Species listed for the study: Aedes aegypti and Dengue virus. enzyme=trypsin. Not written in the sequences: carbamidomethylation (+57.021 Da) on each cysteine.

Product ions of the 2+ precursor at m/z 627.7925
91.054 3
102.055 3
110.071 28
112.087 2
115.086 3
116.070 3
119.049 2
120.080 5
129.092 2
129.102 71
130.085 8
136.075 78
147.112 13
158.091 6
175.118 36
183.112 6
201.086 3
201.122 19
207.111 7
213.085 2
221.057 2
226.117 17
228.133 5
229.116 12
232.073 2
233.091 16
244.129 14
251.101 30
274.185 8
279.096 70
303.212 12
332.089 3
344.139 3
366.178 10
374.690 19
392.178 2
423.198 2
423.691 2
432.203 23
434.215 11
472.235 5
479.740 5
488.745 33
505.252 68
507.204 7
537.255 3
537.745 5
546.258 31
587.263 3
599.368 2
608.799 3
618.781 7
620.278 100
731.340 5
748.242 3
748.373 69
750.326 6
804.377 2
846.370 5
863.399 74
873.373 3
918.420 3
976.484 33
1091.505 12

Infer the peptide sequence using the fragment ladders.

Precursor m/z 627.7925 at 2+ works out to 1253.570 Da neutral mass.

Here is the y series, read from the C-terminus and starting from water plus a proton (19.018):
y1 175.118: +156.100 = R
y2 274.185: +99.067 = V
y3 434.215: +160.030 = C(+57.02)
y4 505.252: +71.037 = A
y5 620.278: +115.026 = D
y6 748.373: +128.095 = K
y7 863.399: +115.026 = D
y8 976.484: +113.085 = L/I
y9 1091.505: +115.021 = D
Intact peptide (MH+) less the final y ion: 163.07 = Y

Here is the b series, read from the N-terminus and starting from a proton (1.007):
b2 279.096: +278.089 = tentatively D + Y, or M + M(+15.99), order unknown
b3 392.178: +113.082 = L/I
b4 507.204: +115.026 = D
b6 750.326: +243.122 = tentatively D + K, or R + S, order unknown

So the match is YDLDKDACVR, and its mass works out to 1253.571 Da. The ladders do not distinguish L from I.

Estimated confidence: very high, 99%
Peak assignments: 175.12 (y1), 274.19 (y2), 434.22 (y3), 505.25 (y4), 620.28 (y5), 748.37 (y6), 374.69 (y6^2+), 863.40 (y7), 432.20 (y7^2+), 976.48 (y8), 488.75 (y8^2+), 1091.51 (y9), 546.26 (y9^2+), 279.10 (b2), 392.18 (b3), 507.20 (b4), 750.33 (b6), 158.09 (y1-NH3), 731.34 (y6-NH3), 366.18 (y6-NH3^2+), 846.37 (y7-NH3), 423.20 (y7-H2O^2+), 423.69 (y7-NH3^2+), 479.74 (y8-H2O^2+), 537.26 (y9-H2O^2+), 537.75 (y9-NH3^2+), 251.10 (a2), 618.78 (precursor-H2O^2+), 201.12 (internal DL-CO), 229.12 (internal DL), 232.07 (internal AC), 244.13 (internal DK), 472.24 (internal DLDK), 112.09 (imm. R-NH3), 136.08 (imm. Y)